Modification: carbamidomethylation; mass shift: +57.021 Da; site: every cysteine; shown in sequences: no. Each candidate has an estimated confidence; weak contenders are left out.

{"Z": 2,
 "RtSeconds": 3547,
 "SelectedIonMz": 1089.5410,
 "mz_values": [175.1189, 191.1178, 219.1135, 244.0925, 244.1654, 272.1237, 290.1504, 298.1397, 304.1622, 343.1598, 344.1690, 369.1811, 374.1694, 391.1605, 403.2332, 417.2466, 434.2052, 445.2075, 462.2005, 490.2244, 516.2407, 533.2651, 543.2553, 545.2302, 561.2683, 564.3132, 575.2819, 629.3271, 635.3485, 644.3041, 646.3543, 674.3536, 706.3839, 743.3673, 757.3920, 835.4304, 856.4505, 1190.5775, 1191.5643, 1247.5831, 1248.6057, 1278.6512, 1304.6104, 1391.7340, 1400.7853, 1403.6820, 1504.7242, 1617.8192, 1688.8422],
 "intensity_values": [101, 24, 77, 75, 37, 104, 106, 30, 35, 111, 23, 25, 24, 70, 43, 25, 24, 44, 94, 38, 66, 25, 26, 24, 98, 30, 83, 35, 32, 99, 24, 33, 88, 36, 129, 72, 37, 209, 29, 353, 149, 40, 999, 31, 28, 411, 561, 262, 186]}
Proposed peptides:
* VGDAFALTVGGPEEEAAFLER: 99%
PTMs: none
Calculated mass: 2177.0641 Da
Bond coverage: 16 of 20
Protein: Uncharacterized protein (MXAN_4011, Q1D582)
Residues: 61-81
Neutral mass: 2177.067 Da
Ions assigned: y1 175.12; int. AF-CO 191.12; int. AF 219.11; int. GDA 244.09; b3 272.12; int. AFA 290.15; y2 304.16; b4 343.16; int. GDAF 391.16; int. AFAL 403.23; y3 417.25; b5 490.22; b6-H2O 543.26; b6 561.27; y4 564.31; y5 635.35; y12-NH3^2 644.30; a7 646.35; b7 674.35; y6 706.38; b8-H2O 757.39; y7 835.43; b9-H2O 856.45; y10 1190.58; y11 1247.58; y12 1304.61; y13 1403.68; y14 1504.72; y15 1617.82; y16 1688.84

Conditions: organism=Myxococcus xanthus DK 1622. Sample conditions: strain: DK1622 derivative. Digestion: trypsin. Which instrument? Q Exactive.